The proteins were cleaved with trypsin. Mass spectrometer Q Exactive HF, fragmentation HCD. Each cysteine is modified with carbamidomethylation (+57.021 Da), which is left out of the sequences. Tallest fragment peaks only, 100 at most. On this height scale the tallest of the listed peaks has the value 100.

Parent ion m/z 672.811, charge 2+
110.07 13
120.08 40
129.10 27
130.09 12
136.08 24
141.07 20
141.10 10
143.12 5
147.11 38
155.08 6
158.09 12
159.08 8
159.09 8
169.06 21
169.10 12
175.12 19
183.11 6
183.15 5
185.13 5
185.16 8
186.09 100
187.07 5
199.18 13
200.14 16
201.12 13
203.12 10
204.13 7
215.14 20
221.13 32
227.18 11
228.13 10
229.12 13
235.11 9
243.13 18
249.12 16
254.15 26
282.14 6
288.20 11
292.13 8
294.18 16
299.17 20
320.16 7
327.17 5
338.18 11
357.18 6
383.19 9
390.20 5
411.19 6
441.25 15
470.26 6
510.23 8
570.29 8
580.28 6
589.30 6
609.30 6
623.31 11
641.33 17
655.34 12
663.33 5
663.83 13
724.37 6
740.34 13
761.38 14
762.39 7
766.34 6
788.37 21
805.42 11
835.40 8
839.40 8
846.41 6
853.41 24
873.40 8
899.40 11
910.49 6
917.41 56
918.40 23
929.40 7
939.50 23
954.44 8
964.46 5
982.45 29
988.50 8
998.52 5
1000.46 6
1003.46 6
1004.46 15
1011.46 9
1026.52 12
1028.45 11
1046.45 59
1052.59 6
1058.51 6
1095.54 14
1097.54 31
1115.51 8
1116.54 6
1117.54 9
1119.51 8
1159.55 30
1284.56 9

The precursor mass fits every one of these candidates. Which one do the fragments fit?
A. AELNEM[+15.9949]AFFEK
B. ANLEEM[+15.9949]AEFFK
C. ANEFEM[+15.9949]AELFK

B, which is ANLEEM[+15.9949]AEFFK.

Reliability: 99%
Matched peaks:
147.11	y1
294.18	y2
441.25	y3
570.29	y4
641.33	y5
788.37	y6
917.41	y7
1046.45	y8
1159.55	y9
186.09	b2
299.17	b3
129.10	y1-H2O
130.09	y1-NH3
853.41	y7-CH4SO
899.40	y7-H2O
982.45	y8-CH4SO
1028.45	y8-H2O
1095.54	y9-CH4SO
169.06	b2-NH3
282.14	b3-NH3
411.19	b4-NH3
158.09	a2
357.18	int NLE
120.08	F immonium